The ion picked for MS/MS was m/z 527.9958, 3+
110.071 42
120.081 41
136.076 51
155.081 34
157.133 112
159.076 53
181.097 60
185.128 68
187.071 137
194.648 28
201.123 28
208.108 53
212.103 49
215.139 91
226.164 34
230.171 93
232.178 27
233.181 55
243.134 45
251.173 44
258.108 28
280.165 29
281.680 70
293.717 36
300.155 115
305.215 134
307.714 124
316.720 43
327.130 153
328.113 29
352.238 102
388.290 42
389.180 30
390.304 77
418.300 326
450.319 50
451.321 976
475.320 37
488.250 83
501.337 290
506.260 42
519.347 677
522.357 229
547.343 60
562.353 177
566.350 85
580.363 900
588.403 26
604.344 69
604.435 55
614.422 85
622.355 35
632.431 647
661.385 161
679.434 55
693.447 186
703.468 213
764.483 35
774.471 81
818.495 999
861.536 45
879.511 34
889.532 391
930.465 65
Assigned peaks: 157.133 is internal LA-CO | 159.076 is internal AD-CO | 185.128 is internal LA | 187.071 is internal AD | 215.139 is internal TL | 226.164 is y1²⁺ | 243.134 is internal LE | 258.108 is internal ADA | 281.680 is y2-H2O²⁺ | 300.155 is internal LAD | 305.215 is intact tag | 390.304 is a1 | 418.300 is b1 | 451.321 is y1 | 501.337 is b2-H2O | 519.347 is b2 | 562.353 is y2-H2O | 580.363 is y2 | 604.435 is a3 | 614.422 is b3-H2O | 632.431 is b3 | 693.447 is y3 | 703.468 is b4 | 764.483 is y4 | 818.495 is b5 | 861.536 is a6 | 879.511 is y5 | 889.532 is b6
Match: [TMTpro]-LTLADALEK[TMTpro] - 99%
Monoisotopic mass: 1580.9635 Da; Mass error: +1.3 ppm; Intensity explained: 75%; Backbone bonds with an ion: 8 of 8; Protein: Interferon-related developmental regulator 2 (IFRD2, Q12894); Taxon: Homo sapiens

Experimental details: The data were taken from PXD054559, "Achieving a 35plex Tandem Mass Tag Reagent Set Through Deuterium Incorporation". Taxonomy: Homo sapiens. Experimental condition: material: cells. Enzyme: trypsin. Fragmentation type: HCD.